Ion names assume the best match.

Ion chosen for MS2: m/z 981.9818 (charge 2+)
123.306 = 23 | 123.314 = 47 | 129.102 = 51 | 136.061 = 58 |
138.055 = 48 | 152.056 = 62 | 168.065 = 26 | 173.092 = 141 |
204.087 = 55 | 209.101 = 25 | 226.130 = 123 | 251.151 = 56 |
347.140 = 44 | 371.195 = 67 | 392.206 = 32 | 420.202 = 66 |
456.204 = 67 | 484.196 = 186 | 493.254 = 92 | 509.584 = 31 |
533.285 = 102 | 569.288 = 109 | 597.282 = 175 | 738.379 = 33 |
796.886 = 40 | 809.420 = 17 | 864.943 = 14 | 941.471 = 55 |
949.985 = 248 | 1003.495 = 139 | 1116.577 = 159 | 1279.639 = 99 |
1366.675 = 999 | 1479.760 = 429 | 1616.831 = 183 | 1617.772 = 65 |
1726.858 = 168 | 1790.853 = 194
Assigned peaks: [(173.09, "y2 +PG"), (371.20, "y4 +PT"), (1003.50, "y9"), (1116.58, "y10 +L"), (1279.64, "y11 +Y"), (1366.68, "y12 +S"), (1479.76, "y13 +I"), (1616.83, "y14 +H"), (347.14, "b3 +AM(ox)Q"), (484.20, "b4 +H"), (597.28, "b5 +I"), (796.89, "b13^2"), (1790.85, "b15 +PT"), (493.25, "y9-18^2"), (1726.86, "y15-18"), (420.20, "b4-64"), (533.29, "b5-64"), (456.20, "a4"), (569.29, "a5"), (949.99, "parent-64^2"), (251.15, "int(HI)")]
First choice: AM(ox)QHISYLNSRQFPTPG 0.99
Molecular formula: C86H131N25O26S
Cleavages seen: 8 of 16
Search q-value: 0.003
Source protein: Calsyntenin-1 (CLSTN1, O94985)
Protein's organism: Homo sapiens
Residues the ladder does not order: A1-Q3, N9-F13, P14-T15, P16-G17

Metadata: Biological source: Homo sapiens. Experimental condition: strain: C1R.B*35:01; material: B-lymphoblastoid cells; genotype: transfected with HLA-B*35:01; treatment: uninfected; extract: HLA class I peptides immunopurified with W6/32 antibody; fraction: pool 9. Digestion enzyme: none used. Instrument used: Q Exactive.